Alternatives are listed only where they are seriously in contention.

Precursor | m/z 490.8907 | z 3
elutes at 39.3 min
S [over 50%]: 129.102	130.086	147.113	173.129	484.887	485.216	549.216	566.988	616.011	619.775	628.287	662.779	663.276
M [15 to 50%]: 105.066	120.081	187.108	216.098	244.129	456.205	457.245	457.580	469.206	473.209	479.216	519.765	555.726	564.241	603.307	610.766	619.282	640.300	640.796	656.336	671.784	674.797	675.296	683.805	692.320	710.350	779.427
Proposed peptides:
1. SQC[Carbamidomethyl]VELIDNINK, carrying a calcium ion in place of two protons (+37.947 Da) at an undetermined site (weak, 40%)
2. something unlisted (weak, 60%)
Assignments:
628.287	y10++
619.775	y10-NH3++
129.102	y1-H2O
485.216	precursor-NH3+++
484.887	precursor-H2O+++
147.113	y1
130.086	y1-NH3
216.098	b2
603.307	y5
619.282	y10-H2O++
244.129	y2-NH3
683.805	y11-NH3++
692.320	y11++

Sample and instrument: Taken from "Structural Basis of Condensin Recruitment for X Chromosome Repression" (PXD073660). The sample was prepared from Caenorhabditis elegans. Recorded for this sample: treatment: BS3 cross-linking; dose: 0.5 mM BS3; extract: in-gel trypsin digest of cross-linked bands. The digesting enzyme was trypsin. Data were collected on Orbitrap Ascend.